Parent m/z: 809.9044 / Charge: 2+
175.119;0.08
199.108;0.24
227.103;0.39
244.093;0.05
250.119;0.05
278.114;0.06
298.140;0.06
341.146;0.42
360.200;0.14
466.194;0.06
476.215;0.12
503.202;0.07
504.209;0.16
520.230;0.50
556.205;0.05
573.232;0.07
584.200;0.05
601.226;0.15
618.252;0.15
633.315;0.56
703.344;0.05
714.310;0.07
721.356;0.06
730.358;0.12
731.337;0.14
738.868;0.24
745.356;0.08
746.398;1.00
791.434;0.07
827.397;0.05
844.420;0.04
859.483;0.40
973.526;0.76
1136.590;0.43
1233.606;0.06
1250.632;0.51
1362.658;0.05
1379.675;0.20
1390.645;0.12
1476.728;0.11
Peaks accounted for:
| m/z | ion |
|---|---|
| 175.119 | y(1)+ +R |
| 360.200 | y(3)+ +GQ |
| 520.230 | y(4)+ +C(+57.02) |
| 633.315 | y(5)+ +I |
| 746.398 | y(6)+ +L |
| 859.483 | y(7)+ +I |
| 973.526 | y(8)+ +N |
| 1136.590 | y(9)+ +Y |
| 1250.632 | y(10)+ +N |
| 1379.675 | y(11)+ +E |
| 1476.728 | y(12)+ +P |
| 738.868 | y(12)++ |
| 503.202 | y(4)-NH3+ |
| 1233.606 | y(10)-NH3+ |
| 1362.658 | y(11)-NH3+ |
| 730.358 | y(12)-NH3++ |
| 466.194 | b(5)-NH3+ |
| 199.108 | internal-PE-CO |
| 227.103 | internal-PE |
| 244.093 | internal-EN |
| 250.119 | internal-NY-CO |
| 278.114 | internal-NY |
| 298.140 | internal-APE |
| 341.146 | internal-PEN |
| 504.209 | internal-PENY |
| 618.252 | internal-PENYN |
| 731.337 | internal-PENYNI |
Proposed peptide: AAPENYNILIC(+57.02)GQR
Match confidence: confident
Close rivals: nothing close
Elemental formula: C69H111N21O22S
Calculated mass: 1617.7933 Da
Precursor error: +0.6 ppm
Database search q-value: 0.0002
Measured neutral mass: 1617.794 Da

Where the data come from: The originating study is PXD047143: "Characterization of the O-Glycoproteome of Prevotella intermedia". Source species: Prevotella intermedia ATCC 25611 = DSM 20706. The protease here was trypsin. Note that the instrument was Orbitrap Fusion Lumos.